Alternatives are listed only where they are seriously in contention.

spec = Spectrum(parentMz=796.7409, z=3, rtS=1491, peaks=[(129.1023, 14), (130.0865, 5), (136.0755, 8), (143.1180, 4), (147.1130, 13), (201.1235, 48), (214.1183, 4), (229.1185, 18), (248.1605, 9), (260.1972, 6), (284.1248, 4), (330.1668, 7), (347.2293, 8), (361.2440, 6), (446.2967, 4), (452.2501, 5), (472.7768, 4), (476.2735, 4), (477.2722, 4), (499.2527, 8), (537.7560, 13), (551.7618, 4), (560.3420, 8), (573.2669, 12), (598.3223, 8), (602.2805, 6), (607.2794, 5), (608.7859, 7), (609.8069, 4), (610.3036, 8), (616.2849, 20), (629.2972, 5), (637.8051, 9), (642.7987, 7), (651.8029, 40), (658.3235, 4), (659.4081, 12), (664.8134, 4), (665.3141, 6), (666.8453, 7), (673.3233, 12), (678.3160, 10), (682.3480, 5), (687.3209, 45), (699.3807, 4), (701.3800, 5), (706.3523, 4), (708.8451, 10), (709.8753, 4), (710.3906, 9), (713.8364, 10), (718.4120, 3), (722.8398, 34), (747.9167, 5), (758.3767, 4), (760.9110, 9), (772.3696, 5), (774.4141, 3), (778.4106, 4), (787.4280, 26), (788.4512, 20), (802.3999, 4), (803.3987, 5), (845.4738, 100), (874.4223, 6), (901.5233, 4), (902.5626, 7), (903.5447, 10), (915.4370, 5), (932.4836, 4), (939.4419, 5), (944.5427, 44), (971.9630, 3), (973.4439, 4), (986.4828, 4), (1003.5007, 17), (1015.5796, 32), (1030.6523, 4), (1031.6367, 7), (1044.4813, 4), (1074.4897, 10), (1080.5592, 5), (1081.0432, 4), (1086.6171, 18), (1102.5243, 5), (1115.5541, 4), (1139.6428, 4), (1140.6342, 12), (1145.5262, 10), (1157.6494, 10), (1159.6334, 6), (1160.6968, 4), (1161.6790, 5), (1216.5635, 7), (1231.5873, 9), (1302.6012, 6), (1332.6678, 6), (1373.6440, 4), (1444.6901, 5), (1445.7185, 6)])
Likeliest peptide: DITEKHGGTYEAAAVGEVNVVTK
Reliability: 99%
Elemental formula: C103H166N28O37
Calculated mass: 2387.1969 Da
Precursor mass error: +1.7 ppm
Explained intensity: 60%
Cleavages seen: 15 of 22
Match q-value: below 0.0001
Species: Cellulophaga lytica
Order not fixed by the main ion series: D1-I2, E4-Y10
Annotation: y8 at 845.4738, a2 at 201.1235, b13 2+ at 687.3209, y9 at 944.5427, b12 2+ at 651.8029, b14 2+ at 722.8398, y10 at 1015.5796, y7 at 788.4512, b11 2+ at 616.2849, b2 at 229.1185, y11 at 1086.6171, y1-H2O at 129.1023, y1 at 147.1130, y12-NH3 at 1140.6342, y6 at 659.4081, b13-H2O 2+ at 678.3160, y12 at 1157.6494, b14-H2O 2+ at 713.8364, y2 at 248.1605, y3 at 347.2293, y5 at 560.3420, imm(Y) at 136.0755, b12-H2O 2+ at 642.7987, b3 at 330.1668, b12 at 1302.6012, b11-H2O 2+ at 607.2794, y21 2+ at 1080.5592, b10 at 1102.5243, y1-NH3 at 130.0865, b15 2+ at 772.3696, b10 2+ at 551.7618, y12-H2O at 1139.6428, int. VN at 214.1183, y4 at 446.2967, b6-H2O at 706.3523, b13 at 1373.6440, y9 2+ at 472.7768, b19 2+ at 971.9630

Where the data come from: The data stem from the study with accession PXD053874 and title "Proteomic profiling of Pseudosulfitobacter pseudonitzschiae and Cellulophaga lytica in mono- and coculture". Species in the dataset: Cellulophaga lytica and Pseudosulfitobacter pseudonitzschiae. The sample: material: cells from agar colonies; medium: RMAR agar (1.2% agar). Digestion enzyme: trypsin. The instrument was Orbitrap Exploris 480, and the fragmentation method was HCD.